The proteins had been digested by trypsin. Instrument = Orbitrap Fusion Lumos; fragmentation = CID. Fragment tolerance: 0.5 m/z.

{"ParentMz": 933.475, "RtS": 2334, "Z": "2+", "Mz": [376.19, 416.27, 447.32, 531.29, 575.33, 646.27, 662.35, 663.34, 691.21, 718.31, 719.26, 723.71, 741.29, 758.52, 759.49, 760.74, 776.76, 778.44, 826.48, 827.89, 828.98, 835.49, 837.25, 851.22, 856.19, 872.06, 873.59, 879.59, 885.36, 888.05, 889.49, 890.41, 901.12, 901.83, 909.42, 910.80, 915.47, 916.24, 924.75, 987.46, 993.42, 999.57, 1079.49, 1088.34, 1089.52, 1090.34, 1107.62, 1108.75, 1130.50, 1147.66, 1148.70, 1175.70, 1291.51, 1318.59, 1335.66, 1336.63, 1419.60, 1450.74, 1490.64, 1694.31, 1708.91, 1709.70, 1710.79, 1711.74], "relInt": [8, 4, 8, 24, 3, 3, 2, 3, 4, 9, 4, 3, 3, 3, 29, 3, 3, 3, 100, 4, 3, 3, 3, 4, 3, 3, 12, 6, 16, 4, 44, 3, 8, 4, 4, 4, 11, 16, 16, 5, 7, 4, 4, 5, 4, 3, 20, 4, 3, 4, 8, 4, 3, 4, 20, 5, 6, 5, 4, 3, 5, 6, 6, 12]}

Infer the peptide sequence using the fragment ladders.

Taking the precursor at m/z 933.475 with its charge of 2+, we get a neutral mass of 1864.935 Da.

y series, C-terminal end first, starting from the mass of water plus a proton (19.018):
y1 376.19: +357.17 = K(+229.16)
y2 447.32: +71.13 = A
y3 575.33: +128.01 = Q
y4 662.35: +87.02 = S
y5 759.49: +97.14 = P
y6 873.59: +114.10 = N
y7 987.46: +113.87 = N
y9 1175.70: +188.24 = a gap consistent with G + M, or S + T
y10 1335.66: +159.96 = C(+57.02)
y11 1450.74: +115.08 = D
From the end of the y ladder to the whole peptide (MH+): 415.20 = a gap consistent with W, or A + D, or E + G, or S + V, after taking off the terminal +229.16

b ladder from the N-terminus, baseline proton = 1.007:
b? 416.27: +415.26 = a gap consistent with W, or A + D, or E + G, or S + V, after taking off the terminal +229.16
b? 531.29: +115.02 = D
b? 691.21: +159.92 = C(+57.02)
b? 778.44: +87.23 = S
b? 993.42: +214.98 = a gap consistent with N + T, or Q + S
b? 1107.62: +114.20 = N
b? 1291.51: +183.89 = a gap consistent with A + L/I, or P + S
b? 1419.60: +128.09 = Q
b? 1490.64: +71.04 = A
(MH+ - H2O) less the final b ion: 357.29 = K(+229.16)

The complement of y 987.46 lies 101.05 from b 778.44: T

Result: [gap 415.26]DC(cam)STNNPSQAK(tmt), incomplete where a mass is shown.

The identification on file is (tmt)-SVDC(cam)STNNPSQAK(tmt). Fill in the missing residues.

Gap 415.26 -> (tmt)-SV (415.263)
Whole peptide: calculated 1864.935 Da, measured 1864.935.

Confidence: confident
Peaks accounted for: y1 = 376.19, y2 = 447.32, y3 = 575.33, y4 = 662.35, y5 = 759.49, y6 = 873.59, y7 = 987.46, y9 = 1175.70, y10 = 1335.66, y11 = 1450.74, b2 = 416.27, b3 = 531.29, b4 = 691.21, b5 = 778.44, b7 = 993.42, b8 = 1107.62, b10 = 1291.51, b11 = 1419.60, b12 = 1490.64, y10-NH3 = 1318.59, a4 = 663.34, a8 = 1079.49, precursor-H2O²⁺ = 924.75, b8+i = 1108.75, y10+i = 1336.63